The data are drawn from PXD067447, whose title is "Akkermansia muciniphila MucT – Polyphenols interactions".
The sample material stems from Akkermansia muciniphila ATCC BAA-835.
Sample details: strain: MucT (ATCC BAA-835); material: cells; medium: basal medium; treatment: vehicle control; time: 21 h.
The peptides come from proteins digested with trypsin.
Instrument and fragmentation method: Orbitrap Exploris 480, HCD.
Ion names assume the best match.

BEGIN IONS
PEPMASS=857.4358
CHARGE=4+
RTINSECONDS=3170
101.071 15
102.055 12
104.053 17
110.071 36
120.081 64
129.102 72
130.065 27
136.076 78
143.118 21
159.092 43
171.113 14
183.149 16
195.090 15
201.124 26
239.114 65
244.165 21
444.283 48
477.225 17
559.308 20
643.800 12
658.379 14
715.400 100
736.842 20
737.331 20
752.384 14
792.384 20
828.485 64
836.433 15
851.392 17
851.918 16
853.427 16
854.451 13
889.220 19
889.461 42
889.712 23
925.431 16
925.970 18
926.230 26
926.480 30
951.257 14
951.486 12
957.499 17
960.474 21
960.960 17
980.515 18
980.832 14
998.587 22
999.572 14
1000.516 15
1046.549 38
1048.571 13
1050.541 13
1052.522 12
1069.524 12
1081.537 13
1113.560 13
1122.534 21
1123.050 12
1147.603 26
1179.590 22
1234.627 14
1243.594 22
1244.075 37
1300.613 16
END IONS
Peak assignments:
ion	m/z
immonium Q	101.071
immonium E	102.055
immonium M	104.053
immonium F	120.081
y1-H2O	129.102
immonium W	159.092
y4	444.283
y5	559.308
y6	658.379
y7	715.400
y8	828.485
y10	998.587
Putative peptide: FGSLEAMMKEFKAASQGVEGSGWGILGVDPISK
Estimated confidence: low, 60%